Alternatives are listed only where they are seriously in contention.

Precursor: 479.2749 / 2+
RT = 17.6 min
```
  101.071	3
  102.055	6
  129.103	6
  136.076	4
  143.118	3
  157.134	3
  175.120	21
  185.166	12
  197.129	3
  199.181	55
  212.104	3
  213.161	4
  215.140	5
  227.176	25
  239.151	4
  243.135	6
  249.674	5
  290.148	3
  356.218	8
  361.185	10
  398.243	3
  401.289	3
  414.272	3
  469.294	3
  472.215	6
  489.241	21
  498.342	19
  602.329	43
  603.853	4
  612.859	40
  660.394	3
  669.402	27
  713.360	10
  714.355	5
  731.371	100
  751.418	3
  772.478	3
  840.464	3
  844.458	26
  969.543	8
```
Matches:
1. LLELQADR (confidence 0.99)
Monoisotopic mass: 956.5291 Da | Mass error: +6.4 ppm | Bonds covered: 7 of 7 | Organism: Acididesulfobacillus acetoxydans | Measured neutral mass: 956.535 Da
Interpreted peaks: 175.12: y1; 290.15: y2; 361.19: y3; 489.24: y4; 602.33: y5; 731.37: y6; 844.46: y7; 227.18: b2; 356.22: b3; 472.22: y4-NH3; 713.36: y6-H2O; 199.18: a2; 215.14: LE-CO internal; 243.14: LE internal; 101.07: imm Q; 102.06: imm E

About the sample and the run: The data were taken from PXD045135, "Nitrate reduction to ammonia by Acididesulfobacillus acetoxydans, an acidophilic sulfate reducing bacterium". The material is from Acididesulfobacillus acetoxydans. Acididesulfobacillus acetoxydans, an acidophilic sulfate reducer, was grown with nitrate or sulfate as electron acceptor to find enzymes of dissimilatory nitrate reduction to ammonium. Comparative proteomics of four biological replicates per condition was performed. Experimental condition: strain: DSM 29876; material: cells; medium: anoxic basal medium with glycerol and yeast extract; time: mid-exponential phase; treatment: nitrate as electron acceptor (20 mM nitrate). For digestion, trypsin was used. How were the spectra acquired? On Orbitrap Exploris 480, using HCD.